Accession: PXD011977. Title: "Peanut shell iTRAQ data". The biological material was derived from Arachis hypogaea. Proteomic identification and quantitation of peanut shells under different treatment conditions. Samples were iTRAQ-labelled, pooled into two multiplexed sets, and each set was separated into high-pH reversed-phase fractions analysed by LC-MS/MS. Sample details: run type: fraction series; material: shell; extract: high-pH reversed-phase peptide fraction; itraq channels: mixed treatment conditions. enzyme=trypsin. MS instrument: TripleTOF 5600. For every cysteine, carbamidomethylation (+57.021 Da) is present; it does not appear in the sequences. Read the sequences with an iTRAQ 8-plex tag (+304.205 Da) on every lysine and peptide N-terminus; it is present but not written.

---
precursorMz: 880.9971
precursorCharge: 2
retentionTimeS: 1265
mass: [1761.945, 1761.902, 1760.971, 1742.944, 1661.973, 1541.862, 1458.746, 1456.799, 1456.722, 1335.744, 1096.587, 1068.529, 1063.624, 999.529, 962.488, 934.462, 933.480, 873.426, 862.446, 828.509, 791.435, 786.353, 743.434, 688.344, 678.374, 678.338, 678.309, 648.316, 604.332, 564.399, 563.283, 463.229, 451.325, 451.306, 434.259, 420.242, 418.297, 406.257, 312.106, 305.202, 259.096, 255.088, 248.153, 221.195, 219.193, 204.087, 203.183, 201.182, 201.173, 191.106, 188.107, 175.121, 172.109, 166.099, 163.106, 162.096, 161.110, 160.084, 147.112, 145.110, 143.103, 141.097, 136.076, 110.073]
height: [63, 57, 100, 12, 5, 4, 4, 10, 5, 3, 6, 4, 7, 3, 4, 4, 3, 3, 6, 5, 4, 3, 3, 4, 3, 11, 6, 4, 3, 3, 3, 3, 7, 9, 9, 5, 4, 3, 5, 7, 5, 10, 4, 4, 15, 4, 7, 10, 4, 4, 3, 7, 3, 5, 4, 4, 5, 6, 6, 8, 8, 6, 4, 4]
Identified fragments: {"451.325": "y1+", "564.399": "y2+", "828.509": "y4+", "434.259": "b1+", "678.338": "b3+", "862.446": "b5+", "933.480": "b6+", "406.257": "a1+", "136.076": "Imm-Y"}
Best match: EEDIAAYTIK
Confidence: 90%
Not ruled out: none
Modified residues: only the fixed ones
Elemental formula: C65[13C]14H129N17[15N]2O25
Calculated mass: 1759.9817 Da
Bond coverage: 6 of 9
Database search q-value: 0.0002
Order taken from the database: E2-D3, I4-A5, Y7-T8